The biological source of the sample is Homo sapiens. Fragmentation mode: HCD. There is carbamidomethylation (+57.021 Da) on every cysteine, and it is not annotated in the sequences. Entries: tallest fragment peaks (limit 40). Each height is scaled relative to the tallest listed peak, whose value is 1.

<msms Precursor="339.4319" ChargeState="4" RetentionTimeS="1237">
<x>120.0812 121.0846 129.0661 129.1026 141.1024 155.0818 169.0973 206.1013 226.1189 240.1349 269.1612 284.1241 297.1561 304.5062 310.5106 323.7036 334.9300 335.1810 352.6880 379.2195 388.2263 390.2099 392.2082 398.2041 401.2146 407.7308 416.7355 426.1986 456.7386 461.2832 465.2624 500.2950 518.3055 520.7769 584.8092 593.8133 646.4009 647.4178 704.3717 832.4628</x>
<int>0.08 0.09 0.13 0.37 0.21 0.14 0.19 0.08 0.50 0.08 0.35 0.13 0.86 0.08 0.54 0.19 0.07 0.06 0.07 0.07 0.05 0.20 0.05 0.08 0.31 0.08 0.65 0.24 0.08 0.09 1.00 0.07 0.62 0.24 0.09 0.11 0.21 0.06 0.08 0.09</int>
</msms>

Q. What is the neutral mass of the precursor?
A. 1353.698 Da, the result of (m/z minus 1.00728) times 4.

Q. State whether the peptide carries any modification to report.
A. Nope.

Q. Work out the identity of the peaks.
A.
461.28: y4
518.31: y5 +G
646.40: y6 +K
323.70: y6^2
388.23: y7^2 +E
832.46: y8 +G
416.74: y8^2
465.26: y9^2 +P
310.51: y9^3
593.81: y12^2 +GAE
169.10: b2 +PA
226.12: b3 +G
297.16: b4 +A
426.20: b5 +E
129.10: y1-18
500.30: y5-18
379.22: y7-18^2
407.73: y8-18^2
520.78: y10-18^2
584.81: y12-18^2
141.10: a2
269.16: a4
398.20: a5
334.93: precursor-18^4
129.07: int(AG)
155.08: int(PG)
284.12: int(EPG)
335.18: precursor-18^4 isotope

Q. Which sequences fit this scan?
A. PAGAEPGEKGSARK - 0.99

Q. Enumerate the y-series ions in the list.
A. y4, y5, y6, y7, y8, y9 and y12.

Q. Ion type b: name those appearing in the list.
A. b2, b3, b4 and b5.

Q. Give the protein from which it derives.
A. Jupiter microtubule associated homolog 2 (JPT2, Q9H910), residues 134 to 147.

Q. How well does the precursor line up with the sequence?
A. The theoretical m/z is 339.4323, which gives an error of -1.2 ppm.